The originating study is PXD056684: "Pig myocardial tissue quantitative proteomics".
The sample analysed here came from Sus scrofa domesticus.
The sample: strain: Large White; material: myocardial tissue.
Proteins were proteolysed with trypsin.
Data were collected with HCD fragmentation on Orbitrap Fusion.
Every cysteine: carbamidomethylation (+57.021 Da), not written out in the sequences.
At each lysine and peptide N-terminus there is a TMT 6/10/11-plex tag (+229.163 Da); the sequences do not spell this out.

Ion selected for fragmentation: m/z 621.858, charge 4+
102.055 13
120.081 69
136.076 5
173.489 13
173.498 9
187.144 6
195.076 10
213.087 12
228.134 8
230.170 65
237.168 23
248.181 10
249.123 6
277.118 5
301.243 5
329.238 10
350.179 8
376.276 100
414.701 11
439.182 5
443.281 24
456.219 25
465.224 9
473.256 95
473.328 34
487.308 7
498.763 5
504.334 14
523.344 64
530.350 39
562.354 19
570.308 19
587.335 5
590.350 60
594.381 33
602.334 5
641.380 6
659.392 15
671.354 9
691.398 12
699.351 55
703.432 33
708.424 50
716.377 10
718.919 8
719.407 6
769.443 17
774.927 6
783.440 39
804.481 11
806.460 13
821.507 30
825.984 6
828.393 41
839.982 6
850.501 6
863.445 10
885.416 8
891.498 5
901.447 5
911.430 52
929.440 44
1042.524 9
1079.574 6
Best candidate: VNFIFNDKEIFEGPK
Probability: 99%
Next best: nothing close
Mods: only the fixed ones | Elemental formula: C109[13C]12H185N22[15N]3O30 | Matched intensity: 46% | Bonds covered: 13 of 14 | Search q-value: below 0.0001 | Observed mass: 2483.403 Da
Ions assigned: imm E at 102.055, imm F at 120.081, tag ion at 230.170, y2++ at 237.168, a1 at 301.243, b1 at 329.238, y1 at 376.276, b2 at 443.281, y2 at 473.328, y3 at 530.350, a3 at 562.354, NDK internal at 587.335, b3 at 590.350, DKE internal at 602.334, y4-H2O at 641.380, y4 at 659.392, b4 at 703.432, NDKE internal at 716.377, b8++ at 718.919, b9-NH3++ at 774.927, b9++ at 783.440, y5 at 806.460, b10++ at 839.982, b5 at 850.501, y11++ at 891.498, b7 at 1079.574
Likely co-fragmented peptide: GADPEETILNAFK [z=3] - b3 at 473.256, y2 at 523.344, b4 at 570.308, y3 at 594.381, b5 at 699.351, y4 at 708.424, y5 at 821.507, b6 at 828.393, b7 at 929.440, b8 at 1042.524